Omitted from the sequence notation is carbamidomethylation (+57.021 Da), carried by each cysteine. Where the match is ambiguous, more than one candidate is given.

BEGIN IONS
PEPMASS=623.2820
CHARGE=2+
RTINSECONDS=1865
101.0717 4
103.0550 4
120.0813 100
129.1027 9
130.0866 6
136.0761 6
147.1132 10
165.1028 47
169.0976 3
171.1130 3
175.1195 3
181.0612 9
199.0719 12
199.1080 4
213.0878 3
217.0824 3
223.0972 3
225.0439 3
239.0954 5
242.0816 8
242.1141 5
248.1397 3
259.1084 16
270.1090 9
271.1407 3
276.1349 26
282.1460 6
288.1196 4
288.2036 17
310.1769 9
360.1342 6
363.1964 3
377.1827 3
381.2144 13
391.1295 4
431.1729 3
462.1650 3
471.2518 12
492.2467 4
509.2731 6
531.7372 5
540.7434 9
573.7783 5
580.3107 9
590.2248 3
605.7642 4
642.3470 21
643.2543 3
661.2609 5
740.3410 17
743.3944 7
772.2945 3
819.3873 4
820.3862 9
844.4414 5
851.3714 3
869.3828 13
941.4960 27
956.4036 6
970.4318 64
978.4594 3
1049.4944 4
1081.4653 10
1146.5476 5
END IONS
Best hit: FQTECAQAYK (very strong, 99%)
Chemical formula: C54H80N14O18S
Monoisotopic mass: 1244.5496 Da
Error: -0.1 ppm
Intensity explained: 57%
Bond coverage: 8 of 9
Source protein: N-alpha-acetyltransferase 15, NatA auxiliary subunit (NAA15, Q9BXJ9)
Protein's organism: Homo sapiens
Observed mass: 1244.549 Da
Assignments: imm(Q) (101.0717) | imm(F) (120.0813) | y1-18 (129.1027) | y1-17 (130.0866) | imm(Y) (136.0761) | y1 (147.1132) | a2 (248.1397) | b2-17 (259.1084) | internal-AQA (271.1407) | b2 (276.1349) | y5-17^2 (282.1460) | y2 (310.1769) | internal-CAQ (360.1342) | b3 (377.1827) | y3 (381.2144) | internal-TEC (391.1295) | internal-CAQA (431.1729) | internal-TECA (462.1650) | y4-17 (492.2467) | y4 (509.2731) | y9-18^2 (540.7434) | y5 (580.3107) | y6 (740.3410) | y7-18 (851.3714) | y7 (869.3828) | y8 (970.4318) | y9-17 (1081.4653)

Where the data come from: Material from Homo sapiens was analysed. Sample details: material: bladder tissue; method: LC-MS/MS, Q Exactive HF. The method of fragmentation was HCD.